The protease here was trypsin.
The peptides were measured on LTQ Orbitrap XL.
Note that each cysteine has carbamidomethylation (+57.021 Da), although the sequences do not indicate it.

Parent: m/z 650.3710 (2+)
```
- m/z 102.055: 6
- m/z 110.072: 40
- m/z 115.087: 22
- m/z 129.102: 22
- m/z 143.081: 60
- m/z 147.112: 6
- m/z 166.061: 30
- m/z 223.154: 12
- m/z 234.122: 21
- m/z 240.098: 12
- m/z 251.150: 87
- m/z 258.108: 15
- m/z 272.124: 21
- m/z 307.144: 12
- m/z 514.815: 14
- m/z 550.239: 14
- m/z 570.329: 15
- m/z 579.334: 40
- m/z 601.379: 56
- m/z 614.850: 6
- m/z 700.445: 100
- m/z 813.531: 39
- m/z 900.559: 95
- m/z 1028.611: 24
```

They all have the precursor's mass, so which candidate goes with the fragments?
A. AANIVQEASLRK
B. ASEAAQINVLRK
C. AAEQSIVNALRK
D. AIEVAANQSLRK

C, AAEQSIVNALRK. b and y ions matched: 4 for A, 2 for B, 11 for C and 2 for D.

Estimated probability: 0.99
Labelled peaks: 147.112 is y1, 601.379 is y5, 700.445 is y6, 813.531 is y7, 900.559 is y8, 1028.611 is y9, 514.815 is y9^2, 579.334 is y10^2, 614.850 is y11^2, 143.081 is b2, 272.124 is b3, 129.102 is y1-18, 570.329 is y10-18^2, 115.087 is a2, 240.098 is int. EQ-18, 258.108 is int. EQ, 102.055 is imm. E